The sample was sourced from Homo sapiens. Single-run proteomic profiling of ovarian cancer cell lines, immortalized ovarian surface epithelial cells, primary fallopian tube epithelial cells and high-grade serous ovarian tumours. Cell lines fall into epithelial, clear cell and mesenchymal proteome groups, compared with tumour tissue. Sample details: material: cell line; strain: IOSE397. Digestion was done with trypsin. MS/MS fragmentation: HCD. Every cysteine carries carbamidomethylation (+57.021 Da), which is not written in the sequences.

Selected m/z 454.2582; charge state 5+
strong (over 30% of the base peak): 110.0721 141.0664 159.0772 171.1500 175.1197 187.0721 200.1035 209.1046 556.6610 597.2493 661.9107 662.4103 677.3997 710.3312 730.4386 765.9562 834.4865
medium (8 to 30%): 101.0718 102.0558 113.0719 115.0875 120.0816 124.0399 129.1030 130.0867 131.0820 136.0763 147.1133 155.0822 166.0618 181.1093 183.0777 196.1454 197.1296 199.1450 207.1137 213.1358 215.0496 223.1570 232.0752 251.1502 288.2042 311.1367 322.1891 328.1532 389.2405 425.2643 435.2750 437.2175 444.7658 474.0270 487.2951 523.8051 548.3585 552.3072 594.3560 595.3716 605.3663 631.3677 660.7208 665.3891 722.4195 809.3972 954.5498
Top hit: TGEAQIHAHLVRPYVGIHLR
How sure: 99%
Modifications: none | Elemental formula: C102H163N33O26 | Theoretical neutral mass: 2266.2447 Da | Protein's organism: Homo sapiens | Order not shown by the fragments: T1-G2, A4-Q5, V11-R12, P13-V15, G16-I17
Peaks accounted for: imm(Q) at 101.0718 | imm(E) at 102.0558 | imm(H) at 110.0721 | a2 at 131.0820 | imm(Y) at 136.0763 | b2-H2O at 141.0664 | b2 at 159.0772 | y1 at 175.1197 | int(HA-CO) at 181.1093 | int(GE) at 187.0721 | int(AQ) at 200.1035 | int(HA) at 209.1046 | y3²⁺ at 213.1358 | int(IH-CO) at 223.1570 | int(IH) at 251.1502 | y2 at 288.2042 | int(IHA) at 322.1891 | y3 at 425.2643 | y12³⁺ at 487.2951 | y14³⁺ at 556.6610 | y15³⁺ at 594.3560 | y5 at 595.3716 | y10²⁺ at 605.3663 | y17³⁺ at 660.7208 | y11²⁺ at 661.9107 | y11²⁺+i at 662.4103 | y12²⁺ at 730.4386 | y13²⁺ at 765.9562 | y14²⁺ at 834.4865 | y8 at 954.5498